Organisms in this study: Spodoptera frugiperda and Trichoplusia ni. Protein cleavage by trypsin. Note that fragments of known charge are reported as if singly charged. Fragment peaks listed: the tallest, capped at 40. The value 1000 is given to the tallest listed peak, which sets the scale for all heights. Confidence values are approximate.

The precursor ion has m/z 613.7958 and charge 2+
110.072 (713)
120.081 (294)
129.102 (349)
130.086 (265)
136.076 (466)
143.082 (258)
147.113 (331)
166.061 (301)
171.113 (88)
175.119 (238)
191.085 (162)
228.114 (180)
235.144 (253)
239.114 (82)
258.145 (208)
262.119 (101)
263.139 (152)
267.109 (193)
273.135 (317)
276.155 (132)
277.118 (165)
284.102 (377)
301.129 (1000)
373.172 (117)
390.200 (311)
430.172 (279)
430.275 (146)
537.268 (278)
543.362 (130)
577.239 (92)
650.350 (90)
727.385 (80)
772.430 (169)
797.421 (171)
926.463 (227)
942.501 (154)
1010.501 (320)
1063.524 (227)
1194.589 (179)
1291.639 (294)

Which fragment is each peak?
y1 147.11, y2 276.16, y3 390.20, y4 537.27, y5 650.35, y6 797.42, y7 926.46, y8 1063.52, b2 301.13, b3 430.17, b4 577.24, y1-H2O 129.10, y1-NH3 130.09, y2-H2O 258.15, y3-NH3 373.17, a2 273.14, int. HE-CO 239.11, int. FN 262.12, int. HE 267.11, int. EF 277.12, H immonium 110.07, F immonium 120.08, Y immonium 136.08

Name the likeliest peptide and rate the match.
YHEFIFNEK
ID confidence: near certain